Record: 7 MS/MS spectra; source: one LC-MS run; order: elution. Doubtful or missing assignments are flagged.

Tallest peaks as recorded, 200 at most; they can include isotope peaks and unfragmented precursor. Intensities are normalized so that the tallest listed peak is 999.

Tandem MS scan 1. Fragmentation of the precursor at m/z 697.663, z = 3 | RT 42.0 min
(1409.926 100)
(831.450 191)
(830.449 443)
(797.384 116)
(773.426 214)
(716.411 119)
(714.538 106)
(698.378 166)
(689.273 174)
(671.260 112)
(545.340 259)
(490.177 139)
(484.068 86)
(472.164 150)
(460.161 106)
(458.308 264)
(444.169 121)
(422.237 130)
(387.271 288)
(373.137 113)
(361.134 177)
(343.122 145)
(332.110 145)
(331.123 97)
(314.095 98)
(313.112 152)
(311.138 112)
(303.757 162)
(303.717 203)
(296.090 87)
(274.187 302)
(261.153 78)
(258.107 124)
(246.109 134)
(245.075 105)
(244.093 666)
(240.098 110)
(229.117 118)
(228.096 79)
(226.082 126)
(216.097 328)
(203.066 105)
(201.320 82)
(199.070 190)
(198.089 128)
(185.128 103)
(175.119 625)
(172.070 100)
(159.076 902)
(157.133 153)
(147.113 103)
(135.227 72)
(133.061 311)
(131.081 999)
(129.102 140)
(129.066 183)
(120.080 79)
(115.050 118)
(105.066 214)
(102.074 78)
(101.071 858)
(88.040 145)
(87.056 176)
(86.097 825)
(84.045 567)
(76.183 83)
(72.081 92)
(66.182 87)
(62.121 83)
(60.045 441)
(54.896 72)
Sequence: SASDEQALDQSQGGGNSALVR as its M+1 isotope
Probability correct: 0.98
Other possibilities: n/a
PTMs: none
Fragment ions: 60.045: a1, 72.081: Imm-V, 84.045: Imm-E-H2O, 86.097: Imm-L/I, 87.056: Imm-N, 88.040: Imm-D, 101.071: Imm-Q, 102.074: Imm-Q 13C, 115.050: internal-GG, 131.081: a2, 157.133: internal-AL-CO, 159.076: b2, 172.070: internal-GN, 175.119: y1, 185.128: internal-AL, 198.089: internal-QS-H2O, 203.066: internal-SD, 216.097: internal-QS, 228.096: b3-H2O, 229.117: internal-LD, 240.098: internal-EQ-H2O, 244.093: internal-DQ, 245.075: internal-DE, 246.109: b3, 258.107: internal-EQ, 274.187: y2, 313.112: internal-DQS-H2O, 331.123: internal-DQS, 332.110: internal-SDE, 343.122: b4-H2O, 361.134: b4, 373.137: internal-DEQ, 387.271: y3, 444.169: internal-DEQA, 458.308: y4, 472.164: b5-H2O, 490.177: b5, 545.340: y5, 671.260: b7-H2O, 689.273: b7, 716.411: y7, 773.426: y8, 830.449: y9, 831.450: y9 13C

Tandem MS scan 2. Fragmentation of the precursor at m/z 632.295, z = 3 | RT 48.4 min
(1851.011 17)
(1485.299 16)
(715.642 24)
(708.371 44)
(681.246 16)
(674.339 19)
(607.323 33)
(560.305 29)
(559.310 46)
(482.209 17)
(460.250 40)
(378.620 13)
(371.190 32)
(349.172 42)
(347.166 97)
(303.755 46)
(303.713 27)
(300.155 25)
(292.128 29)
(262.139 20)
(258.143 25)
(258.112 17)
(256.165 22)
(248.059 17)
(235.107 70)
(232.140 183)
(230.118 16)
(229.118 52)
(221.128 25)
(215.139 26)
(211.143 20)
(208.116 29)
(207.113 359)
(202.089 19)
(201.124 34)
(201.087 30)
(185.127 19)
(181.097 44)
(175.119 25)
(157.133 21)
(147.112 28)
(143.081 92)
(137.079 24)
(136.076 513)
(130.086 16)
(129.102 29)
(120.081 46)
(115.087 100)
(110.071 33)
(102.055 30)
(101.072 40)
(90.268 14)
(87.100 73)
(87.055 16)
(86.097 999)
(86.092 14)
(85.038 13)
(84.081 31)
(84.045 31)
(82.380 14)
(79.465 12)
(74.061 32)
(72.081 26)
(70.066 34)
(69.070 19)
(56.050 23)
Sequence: AYGSNNHSNELTFIN(+0.98)GR
Probability correct: 0.99
Other possibilities: n/a
PTMs: deamidation on N15; Source protein: TM2 domain (FTRO_0032020, A0A3F3HAE8)
Fragment ions: 74.061: Imm-T, 84.045: Imm-E-H2O, 86.097: Imm-L/I, 87.055: Imm-N, 87.100: Imm-L/I 13C, 102.055: Imm-E, 110.071: Imm-H, 120.081: Imm-F, 136.076: Imm-Y, 137.079: Imm-Y 13C, 175.119: y1, 201.124: internal-IN(+0.98)-CO, 207.113: a2, 208.116: a2 13C, 215.139: internal-LT, 229.118: internal-IN(+0.98), 230.118: internal-IN(+0.98) 13C, 232.140: y2, 235.107: b2, 292.128: b3, 347.166: y3, 460.250: y4, 607.323: y5, 708.371: y6

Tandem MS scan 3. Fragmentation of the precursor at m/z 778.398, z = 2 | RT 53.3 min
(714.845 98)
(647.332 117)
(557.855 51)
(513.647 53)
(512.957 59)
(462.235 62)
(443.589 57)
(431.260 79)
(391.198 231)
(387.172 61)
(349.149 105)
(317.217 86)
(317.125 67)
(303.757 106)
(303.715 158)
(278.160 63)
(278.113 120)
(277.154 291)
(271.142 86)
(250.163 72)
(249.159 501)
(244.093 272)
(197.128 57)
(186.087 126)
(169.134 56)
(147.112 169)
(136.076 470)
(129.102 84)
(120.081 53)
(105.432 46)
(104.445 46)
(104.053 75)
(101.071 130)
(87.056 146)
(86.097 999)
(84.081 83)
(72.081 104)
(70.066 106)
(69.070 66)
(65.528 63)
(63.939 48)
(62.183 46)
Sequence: IYNAMTTLSENAVK as its M+1 isotope
Probability correct: 0.99
Other possibilities: n/a
PTMs: none
Fragment ions: 72.081: Imm-V, 84.081: Imm-K-NH3, 86.097: Imm-L/I, 87.056: Imm-N, 104.053: Imm-M, 129.102: y1-H2O, 136.076: Imm-Y, 147.112: y1, 186.087: internal-NA, 244.093: internal-EN, 249.159: a2, 250.163: a2 13C, 277.154: b2, 278.113: internal-YN, 278.160: b2 13C, 317.125: internal-NAM, 317.217: y3, 349.149: internal-YNA, 391.198: b3, 431.260: y4, 462.235: b4, 647.332: y6

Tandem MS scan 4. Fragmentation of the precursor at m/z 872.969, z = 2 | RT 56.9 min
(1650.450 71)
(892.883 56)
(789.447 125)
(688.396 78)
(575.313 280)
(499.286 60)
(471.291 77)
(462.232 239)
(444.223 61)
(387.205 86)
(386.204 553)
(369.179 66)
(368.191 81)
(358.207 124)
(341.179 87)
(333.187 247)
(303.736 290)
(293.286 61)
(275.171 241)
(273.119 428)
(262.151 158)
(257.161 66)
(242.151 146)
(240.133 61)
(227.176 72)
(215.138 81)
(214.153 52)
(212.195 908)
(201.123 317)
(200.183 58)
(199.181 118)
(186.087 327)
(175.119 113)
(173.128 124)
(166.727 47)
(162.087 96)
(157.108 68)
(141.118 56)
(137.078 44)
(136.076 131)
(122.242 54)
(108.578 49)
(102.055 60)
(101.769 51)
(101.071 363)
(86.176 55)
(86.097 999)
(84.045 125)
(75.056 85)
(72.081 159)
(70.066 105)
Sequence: ISGQIQNDVTILEASR as its M+1 isotope
Probability correct: 0.99
Other possibilities: n/a
PTMs: none; Source protein: DUF1542 domain-containing protein (FTRO_0010680, A0A3F3GW66)
Fragment ions: 72.081: Imm-V, 84.045: Imm-E-H2O, 86.097: Imm-L/I, 101.071: Imm-Q, 102.055: Imm-E, 157.108: y1-H2O, 173.128: a2, 175.119: y1, 186.087: internal-GQ, 199.181: internal-IL-CO, 201.123: b2, 214.153: internal-QI-CO, 215.138: internal-TI, 227.176: internal-IL, 240.133: b3-H2O, 242.151: internal-QI, 262.151: y2, 273.119: internal-SGQ, 333.187: y3, 358.207: a4, 368.191: b4-H2O, 369.179: b4-NH3, 386.204: b4, 387.205: b4 13C, 444.223: y4-H2O, 462.232: y4, 471.291: a5, 499.286: b5, 575.313: y5, 688.396: y6, 789.447: y7

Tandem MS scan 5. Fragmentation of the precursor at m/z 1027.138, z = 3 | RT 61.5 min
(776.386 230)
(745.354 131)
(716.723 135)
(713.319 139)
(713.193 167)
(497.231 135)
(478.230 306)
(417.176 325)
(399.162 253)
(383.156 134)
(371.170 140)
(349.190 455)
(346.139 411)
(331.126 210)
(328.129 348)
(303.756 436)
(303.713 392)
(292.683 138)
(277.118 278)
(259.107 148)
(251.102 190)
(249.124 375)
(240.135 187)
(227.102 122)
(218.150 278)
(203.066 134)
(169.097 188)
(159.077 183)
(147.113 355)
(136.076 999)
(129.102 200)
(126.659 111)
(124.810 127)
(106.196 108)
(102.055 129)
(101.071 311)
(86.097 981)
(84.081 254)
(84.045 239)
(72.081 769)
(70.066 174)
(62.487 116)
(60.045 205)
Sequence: EFSAPAAAGEDTIVYSDQSEYAANLEMAK as its M+1 isotope
Probability correct: 0.90
Other possibilities: n/a
PTMs: none; Source protein: Proline--tRNA ligase (proS, A0ABM9MRV8)
Fragment ions: 60.045: Imm-S, 70.066: Imm-P, 72.081: Imm-V, 84.045: Imm-E-H2O, 84.081: Imm-K-NH3, 86.097: Imm-L/I, 101.071: Imm-Q, 102.055: a1, 129.102: y1-H2O, 136.076: Imm-Y, 147.113: y1, 159.077: internal-SA, 169.097: internal-AP, 203.066: internal-SD, 218.150: y2, 240.135: internal-APA, 249.124: a2, 251.102: internal-YS, 259.107: b2-H2O, 277.118: b2, 331.126: internal-SDQ, 346.139: b3-H2O, 349.190: y3, 417.176: b4-H2O, 478.230: y4, 497.231: internal-PAAAGE, 745.354: b8

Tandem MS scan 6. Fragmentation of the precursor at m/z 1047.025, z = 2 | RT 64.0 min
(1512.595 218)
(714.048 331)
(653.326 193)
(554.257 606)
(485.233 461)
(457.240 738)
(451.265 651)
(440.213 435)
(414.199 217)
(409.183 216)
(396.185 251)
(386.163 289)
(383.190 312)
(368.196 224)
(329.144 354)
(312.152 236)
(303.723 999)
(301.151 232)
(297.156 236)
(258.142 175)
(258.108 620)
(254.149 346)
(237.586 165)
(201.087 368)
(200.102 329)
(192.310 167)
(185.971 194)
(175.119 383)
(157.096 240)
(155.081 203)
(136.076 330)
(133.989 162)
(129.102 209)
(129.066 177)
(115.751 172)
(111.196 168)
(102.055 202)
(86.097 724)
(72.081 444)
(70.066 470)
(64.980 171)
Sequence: AGAEGVSVTLVAPNEMDYLR as its M+1 isotope
Probability correct: 0.70
Other possibilities: n/a
Fragment ions: 70.066: Imm-P, 72.081: Imm-V, 86.097: Imm-L/I, 102.055: Imm-E, 129.066: b2, 136.076: Imm-Y, 175.119: y1, 200.102: b3, 258.108: internal-GAE, 301.151: a4, 329.144: b4, 386.163: b5, 451.265: y3, 457.240: a6, 485.233: b6, 554.257: b7-H2O, 653.326: b8-H2O

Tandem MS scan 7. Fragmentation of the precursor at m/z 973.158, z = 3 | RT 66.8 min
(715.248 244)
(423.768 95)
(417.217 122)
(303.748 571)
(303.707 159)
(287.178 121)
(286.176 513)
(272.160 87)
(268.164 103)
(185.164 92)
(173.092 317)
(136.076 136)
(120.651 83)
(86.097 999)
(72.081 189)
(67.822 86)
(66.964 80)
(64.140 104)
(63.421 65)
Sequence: TAIMVDDM(+15.99)IDTAGTITQGAQLVLEHGAK as its M+2 isotope
Probability correct: 0.55
Other possibilities: n/a
Fragment ions: 72.081: Imm-V, 86.097: Imm-L/I, 173.092: b2, 268.164: b3-H2O, 272.160: internal-GTI, 286.176: b3, 287.178: b3 13C, 417.217: b4

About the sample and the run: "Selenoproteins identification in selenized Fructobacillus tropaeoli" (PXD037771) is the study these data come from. The biological material was derived from Fructobacillus tropaeoli. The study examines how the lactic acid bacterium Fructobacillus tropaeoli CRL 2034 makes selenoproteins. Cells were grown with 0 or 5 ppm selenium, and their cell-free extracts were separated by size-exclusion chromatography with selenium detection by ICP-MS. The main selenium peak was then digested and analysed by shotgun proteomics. Cell-free extract separated by SEC (Superdex 200) with ICP-MS detection of Se; main peak collected, reduced (DTT), alkylated (iodoacetamide), trypsin digested on filter; nanoLC C18 90 min gradient, Q Exactive HF MS/MS. Experimental condition: strain: CRL 2034; material: cell-free extract; medium: MRSf; time: 24 h growth; extract: size-exclusion chromatography selenium peak fraction, trypsin digest. Proteins were digested with trypsin. Fragmentation was carried out by HCD, with Q Exactive HF as the instrument.